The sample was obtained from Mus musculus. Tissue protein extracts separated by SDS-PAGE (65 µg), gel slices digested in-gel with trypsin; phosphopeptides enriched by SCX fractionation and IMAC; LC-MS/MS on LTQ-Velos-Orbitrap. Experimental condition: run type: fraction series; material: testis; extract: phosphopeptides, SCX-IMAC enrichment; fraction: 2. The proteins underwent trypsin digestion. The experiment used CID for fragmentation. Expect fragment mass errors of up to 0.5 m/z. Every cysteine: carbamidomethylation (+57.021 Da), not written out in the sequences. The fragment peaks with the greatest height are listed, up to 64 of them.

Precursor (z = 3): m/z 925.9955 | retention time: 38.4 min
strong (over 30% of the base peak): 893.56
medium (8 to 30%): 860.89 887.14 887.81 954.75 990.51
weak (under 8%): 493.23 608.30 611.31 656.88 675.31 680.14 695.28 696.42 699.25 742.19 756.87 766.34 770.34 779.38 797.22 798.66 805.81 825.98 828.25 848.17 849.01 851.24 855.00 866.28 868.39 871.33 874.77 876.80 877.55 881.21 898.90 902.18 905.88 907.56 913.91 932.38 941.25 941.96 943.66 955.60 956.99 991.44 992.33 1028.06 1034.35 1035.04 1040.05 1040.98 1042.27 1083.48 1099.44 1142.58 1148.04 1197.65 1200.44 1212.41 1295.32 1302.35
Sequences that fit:
- SVS(ph)KESVAS(ph)MGADS(ph)GDDFASDGSSSR [0.70]
- S(ph)VSKESVAS(ph)MGADS(ph)GDDFASDGSSSR [0.20]
The site of the modification is ambiguous.
Protein match: Golgin subfamily A member 1 (Golga1, Q9CW79)
Location: 28-53
Protein's organism: Mus musculus
Fragment annotation for the first candidate:
y5 493.23
y6 608.30
y7 695.28
y8 766.34
y12 1200.44
y16²⁺ 805.81
y17²⁺ 871.33
y18²⁺ 954.75
y19²⁺ 990.51
y20²⁺ 1040.05
y21²⁺ 1083.48
y22²⁺ 1148.04
b5 611.31
b8 868.39
b16²⁺ 874.77
b17²⁺ 932.38
y18-H3PO4²⁺ 905.88
y21-H3PO4²⁺ 1034.35
b7-H2O 779.38
b8-H3PO4 770.34
b18-H3PO4²⁺ 956.99
b19-H3PO4²⁺ 992.33
precursor-H3PO4³⁺ 893.56
y7 M+1 696.42